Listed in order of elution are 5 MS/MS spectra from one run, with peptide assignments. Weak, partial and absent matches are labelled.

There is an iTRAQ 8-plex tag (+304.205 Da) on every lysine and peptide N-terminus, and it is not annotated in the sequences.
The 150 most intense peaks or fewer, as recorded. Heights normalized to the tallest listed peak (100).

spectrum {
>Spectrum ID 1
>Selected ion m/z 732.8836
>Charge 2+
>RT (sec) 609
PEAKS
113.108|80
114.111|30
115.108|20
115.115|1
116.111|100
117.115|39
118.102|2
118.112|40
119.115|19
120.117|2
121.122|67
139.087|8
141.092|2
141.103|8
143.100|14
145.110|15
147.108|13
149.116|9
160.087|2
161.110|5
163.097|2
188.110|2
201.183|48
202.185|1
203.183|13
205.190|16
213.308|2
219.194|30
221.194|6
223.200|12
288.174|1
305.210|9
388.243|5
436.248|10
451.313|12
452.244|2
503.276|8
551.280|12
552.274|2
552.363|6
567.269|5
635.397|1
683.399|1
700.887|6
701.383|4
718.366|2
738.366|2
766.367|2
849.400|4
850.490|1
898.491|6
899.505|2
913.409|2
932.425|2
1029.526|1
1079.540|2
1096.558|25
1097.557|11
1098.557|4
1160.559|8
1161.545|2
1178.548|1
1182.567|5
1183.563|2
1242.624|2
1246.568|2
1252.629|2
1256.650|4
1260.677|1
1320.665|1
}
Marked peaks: 113.108 reporter, 114.111 reporter, 115.108 reporter, 115.115 reporter, 116.111 reporter, 117.115 reporter, 118.102 reporter, 118.112 reporter, 119.115 reporter, 120.117 reporter, 121.122 reporter, 305.210 cleaved tag, 451.313 y1, 452.244 b1, 503.276 b2-CH4SO, 552.363 y2, 567.269 b2, 683.399 y3, 849.400 b5-CH4SO, 898.491 y5
Top hit: M(+15.99)DSQMTK [about even, 60%]; else MDSQM(+15.99)TK [less likely, 30%]

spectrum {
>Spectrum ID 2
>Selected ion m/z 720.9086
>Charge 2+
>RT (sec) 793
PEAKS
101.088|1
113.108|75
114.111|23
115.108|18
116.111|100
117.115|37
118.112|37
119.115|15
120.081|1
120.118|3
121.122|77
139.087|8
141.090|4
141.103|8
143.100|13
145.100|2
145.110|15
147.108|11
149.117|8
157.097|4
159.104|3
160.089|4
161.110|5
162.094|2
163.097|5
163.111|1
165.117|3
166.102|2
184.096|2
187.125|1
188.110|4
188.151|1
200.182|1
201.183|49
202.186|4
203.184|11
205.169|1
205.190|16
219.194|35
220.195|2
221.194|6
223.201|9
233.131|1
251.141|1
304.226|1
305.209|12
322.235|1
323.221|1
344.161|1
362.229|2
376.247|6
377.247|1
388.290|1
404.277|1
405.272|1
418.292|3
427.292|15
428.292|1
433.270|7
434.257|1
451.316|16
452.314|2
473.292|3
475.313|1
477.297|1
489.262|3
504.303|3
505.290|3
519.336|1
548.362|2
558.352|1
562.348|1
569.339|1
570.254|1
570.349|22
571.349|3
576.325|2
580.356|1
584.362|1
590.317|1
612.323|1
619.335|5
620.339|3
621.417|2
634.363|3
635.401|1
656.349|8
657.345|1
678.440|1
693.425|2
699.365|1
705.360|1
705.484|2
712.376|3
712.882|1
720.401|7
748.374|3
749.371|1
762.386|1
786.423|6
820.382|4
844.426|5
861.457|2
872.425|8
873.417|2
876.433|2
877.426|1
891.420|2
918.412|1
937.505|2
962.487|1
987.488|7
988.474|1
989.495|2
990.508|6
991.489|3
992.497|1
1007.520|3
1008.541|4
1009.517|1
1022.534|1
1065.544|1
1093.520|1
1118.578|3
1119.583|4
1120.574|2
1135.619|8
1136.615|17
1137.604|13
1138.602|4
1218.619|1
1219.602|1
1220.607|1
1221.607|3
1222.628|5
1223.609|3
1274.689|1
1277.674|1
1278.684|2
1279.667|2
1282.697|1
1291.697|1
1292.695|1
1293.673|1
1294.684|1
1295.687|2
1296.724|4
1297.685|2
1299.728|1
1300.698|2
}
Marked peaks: 113.108 reporter, 114.111 reporter, 115.108 reporter, 116.111 reporter, 117.115 reporter, 118.112 reporter, 119.115 reporter, 120.118 reporter, 121.122 reporter, 305.209 cleaved tag, 405.272 a1, 433.270 b1, 451.316 y1, 504.303 b2, 562.348 y2-H2O, 580.356 y2, 619.335 b3, 620.339 b3 M+1, 748.374 b4, 749.371 b4 M+1, 844.426 b5-NH3, 861.457 b5, 937.505 y5, 990.508 b6, 1008.541 y6
Top hit: QADEIEK [highly likely, 90%]
Elemental formula: C48[13C]14H105N15[15N]2O21; Precursor error: -3.8 ppm; Intensity explained: 48%

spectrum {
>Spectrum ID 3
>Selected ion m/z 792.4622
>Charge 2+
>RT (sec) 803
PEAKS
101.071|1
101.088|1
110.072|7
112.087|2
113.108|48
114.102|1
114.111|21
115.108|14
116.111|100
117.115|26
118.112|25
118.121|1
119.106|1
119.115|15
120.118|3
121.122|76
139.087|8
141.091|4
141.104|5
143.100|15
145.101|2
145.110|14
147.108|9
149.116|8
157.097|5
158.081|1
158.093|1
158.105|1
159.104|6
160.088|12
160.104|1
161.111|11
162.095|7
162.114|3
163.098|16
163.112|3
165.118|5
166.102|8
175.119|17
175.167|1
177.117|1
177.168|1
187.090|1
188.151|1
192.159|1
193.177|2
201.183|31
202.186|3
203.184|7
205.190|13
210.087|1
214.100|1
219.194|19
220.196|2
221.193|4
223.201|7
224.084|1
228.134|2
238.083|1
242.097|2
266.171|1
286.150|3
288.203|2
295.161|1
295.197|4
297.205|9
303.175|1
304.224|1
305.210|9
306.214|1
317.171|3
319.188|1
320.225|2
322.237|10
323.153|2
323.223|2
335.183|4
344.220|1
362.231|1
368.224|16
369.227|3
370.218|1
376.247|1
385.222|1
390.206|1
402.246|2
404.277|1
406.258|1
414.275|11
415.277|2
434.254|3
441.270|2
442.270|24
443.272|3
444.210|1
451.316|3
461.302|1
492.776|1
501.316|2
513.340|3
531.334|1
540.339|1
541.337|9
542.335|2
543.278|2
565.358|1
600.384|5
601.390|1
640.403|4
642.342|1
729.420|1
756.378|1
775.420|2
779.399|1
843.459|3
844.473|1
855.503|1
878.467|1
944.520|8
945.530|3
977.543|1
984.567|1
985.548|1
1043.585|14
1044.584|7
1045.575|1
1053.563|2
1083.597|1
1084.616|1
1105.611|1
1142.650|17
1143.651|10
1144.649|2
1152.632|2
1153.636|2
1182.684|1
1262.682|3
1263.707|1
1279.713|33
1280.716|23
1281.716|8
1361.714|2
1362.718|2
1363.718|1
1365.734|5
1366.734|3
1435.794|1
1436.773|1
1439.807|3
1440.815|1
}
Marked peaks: 101.071 Q immonium, 110.072 H immonium, 112.087 R-NH3 immonium, 113.108 reporter, 114.102 reporter, 114.111 reporter, 115.108 reporter, 116.111 reporter, 117.115 reporter, 118.112 reporter, 118.121 reporter, 119.106 reporter, 119.115 reporter, 120.118 reporter, 121.122 reporter, 158.093 y1-NH3, 175.119 y1, 286.150 y2-NH3, 303.175 y2, 305.210 cleaved tag, 306.214 cleaved tag M+1, 385.222 y3-NH3, 402.246 y3, 414.275 a1, 415.277 a1 M+1, 442.270 b1, 443.272 b1 M+1, 444.210 int(VTNE), 492.776 b6^2, 501.316 y4, 513.340 a2, 541.337 b2, 600.384 y5, 601.390 y5 M+1, 640.403 b3, 729.420 y6, 843.459 y7, 855.503 b5, 944.520 y8, 945.530 y8 M+1, 1043.585 y9, 1044.584 y9 M+1, 1083.597 b7, 1142.650 y10, 1143.651 y10 M+1, 1144.649 y10 M+2, 1182.684 b8
Top hit: HVVTNEVVVQR [almost certain, 99%]
Elemental formula: C62[13C]7H118N21[15N]O20; Precursor error: +0.0 ppm; Intensity explained: 54%

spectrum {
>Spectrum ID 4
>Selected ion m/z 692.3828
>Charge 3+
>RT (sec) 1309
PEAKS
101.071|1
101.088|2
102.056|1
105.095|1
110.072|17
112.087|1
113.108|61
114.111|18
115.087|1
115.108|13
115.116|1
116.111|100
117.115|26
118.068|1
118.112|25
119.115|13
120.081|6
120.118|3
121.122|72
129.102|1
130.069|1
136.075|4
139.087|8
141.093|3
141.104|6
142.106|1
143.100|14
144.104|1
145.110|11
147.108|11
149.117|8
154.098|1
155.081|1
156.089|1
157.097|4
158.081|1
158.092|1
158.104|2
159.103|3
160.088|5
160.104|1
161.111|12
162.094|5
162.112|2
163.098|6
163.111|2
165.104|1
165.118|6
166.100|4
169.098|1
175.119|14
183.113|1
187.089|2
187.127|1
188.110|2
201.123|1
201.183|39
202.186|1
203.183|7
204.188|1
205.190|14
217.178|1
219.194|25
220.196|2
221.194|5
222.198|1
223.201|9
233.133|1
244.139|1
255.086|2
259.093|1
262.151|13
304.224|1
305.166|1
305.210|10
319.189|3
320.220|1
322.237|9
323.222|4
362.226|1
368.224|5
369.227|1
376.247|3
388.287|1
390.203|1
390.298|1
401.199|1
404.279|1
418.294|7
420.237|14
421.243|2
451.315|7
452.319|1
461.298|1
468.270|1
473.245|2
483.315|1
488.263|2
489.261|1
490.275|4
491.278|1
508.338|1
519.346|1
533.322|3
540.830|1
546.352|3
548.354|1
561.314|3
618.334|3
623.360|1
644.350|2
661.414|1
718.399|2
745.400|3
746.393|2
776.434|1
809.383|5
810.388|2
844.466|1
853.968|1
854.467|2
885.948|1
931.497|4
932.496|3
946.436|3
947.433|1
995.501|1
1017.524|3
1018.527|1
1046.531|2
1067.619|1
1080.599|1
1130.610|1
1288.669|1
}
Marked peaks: 112.087 R-NH3 immonium, 113.108 reporter, 114.111 reporter, 115.108 reporter, 115.116 reporter, 116.111 reporter, 117.115 reporter, 118.112 reporter, 119.115 reporter, 120.118 reporter, 121.122 reporter, 158.092 y1-NH3, 175.119 y1, 305.166 y2-NH3, 305.210 cleaved tag, 420.237 b1, 421.243 b1 M+1, 473.245 y4-NH3, 483.315 b3^2, 490.275 y4, 491.278 y4 M+1, 533.322 b2, 540.830 b4^2, 561.314 y5, 644.350 y6-CH4SO, 745.400 y7-CH4SO, 809.383 y7, 810.388 y7 M+1, 844.466 y8-CH4SO, 931.497 y9-CH4SO, 932.496 y9-CH4SO M+1, 995.501 y9, 1046.531 y10-CH4SO
Top hit: DIKDSVTM(+15.99)APAFR [highly likely, 90%]
Elemental formula: C77[13C]14H151N23[15N]2O27S; Precursor error: -3.7 ppm; Intensity explained: 53%
Further peaks fit a co-eluting peptide: LQGDANNLHGFEVDSR [z=3] - 262.151 y2, 546.352 b2, 718.399 b4, 946.436 y8, 1017.524 b7, 1130.610 b8

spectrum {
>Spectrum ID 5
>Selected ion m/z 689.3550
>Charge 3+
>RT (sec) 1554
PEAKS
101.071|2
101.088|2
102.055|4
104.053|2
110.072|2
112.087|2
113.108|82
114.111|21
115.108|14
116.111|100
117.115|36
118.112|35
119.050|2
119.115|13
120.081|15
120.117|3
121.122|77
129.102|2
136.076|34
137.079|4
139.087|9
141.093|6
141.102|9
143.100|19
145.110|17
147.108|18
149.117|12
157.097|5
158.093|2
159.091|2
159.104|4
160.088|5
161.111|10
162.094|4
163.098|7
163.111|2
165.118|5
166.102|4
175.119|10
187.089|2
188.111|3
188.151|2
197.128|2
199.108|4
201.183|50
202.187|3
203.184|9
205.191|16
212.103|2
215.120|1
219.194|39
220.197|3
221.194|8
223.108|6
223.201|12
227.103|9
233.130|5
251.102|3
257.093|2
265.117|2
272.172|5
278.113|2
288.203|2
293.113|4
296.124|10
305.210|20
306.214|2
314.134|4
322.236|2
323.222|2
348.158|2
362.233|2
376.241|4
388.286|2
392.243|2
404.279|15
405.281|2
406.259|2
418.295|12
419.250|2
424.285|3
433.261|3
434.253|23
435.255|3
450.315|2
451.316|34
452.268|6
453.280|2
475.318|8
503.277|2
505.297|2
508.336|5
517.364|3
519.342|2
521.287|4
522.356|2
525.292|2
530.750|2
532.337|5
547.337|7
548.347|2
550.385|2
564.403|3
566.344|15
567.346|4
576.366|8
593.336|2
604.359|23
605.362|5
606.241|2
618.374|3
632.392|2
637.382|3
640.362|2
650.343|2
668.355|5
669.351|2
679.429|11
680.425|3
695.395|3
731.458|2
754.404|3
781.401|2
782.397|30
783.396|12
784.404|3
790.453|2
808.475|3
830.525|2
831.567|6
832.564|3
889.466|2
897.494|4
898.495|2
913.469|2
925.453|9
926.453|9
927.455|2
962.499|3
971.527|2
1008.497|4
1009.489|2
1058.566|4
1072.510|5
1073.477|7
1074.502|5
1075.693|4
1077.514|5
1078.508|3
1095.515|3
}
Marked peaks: 102.055 E immonium, 113.108 reporter, 114.111 reporter, 115.108 reporter, 116.111 reporter, 117.115 reporter, 118.112 reporter, 119.115 reporter, 120.117 reporter, 121.122 reporter, 136.076 Y immonium, 137.079 Y immonium M+1, 296.124 int(PES-H2O), 305.210 cleaved tag, 306.214 cleaved tag M+1, 314.134 int(PES), 406.259 a1, 434.253 b1, 435.255 b1 M+1, 451.316 y1, 503.277 b2-H2O, 521.287 b2, 566.344 y2, 567.346 y2 M+1, 606.241 int(PESYE), 640.362 a3, 650.343 b3-H2O, 668.355 b3, 679.429 y3, 754.404 a4, 782.397 b4, 783.396 b4 M+1, 784.404 b4 M+2, 790.453 y4-H2O, 808.475 y4, 971.527 y5, 1008.497 b6, 1058.566 y6, 1077.514 b7-H2O, 1078.508 b7-H2O M+1, 1095.515 b7
Top hit: ESFNPESYELDK [almost certain, 99%]
Elemental formula: C78[13C]14H140N20[15N]2O31; Precursor error: -1.6 ppm; Intensity explained: 51%

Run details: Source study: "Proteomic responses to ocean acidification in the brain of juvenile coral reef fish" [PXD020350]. Species of origin: Acanthochromis polyacanthus. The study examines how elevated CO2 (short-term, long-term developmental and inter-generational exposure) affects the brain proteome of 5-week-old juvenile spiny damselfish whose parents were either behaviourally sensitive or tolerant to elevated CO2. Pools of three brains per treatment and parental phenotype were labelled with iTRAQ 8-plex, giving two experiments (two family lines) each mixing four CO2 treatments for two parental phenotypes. Peptides were generated by digestion with trypsin. Data acquired on Q Exactive HF.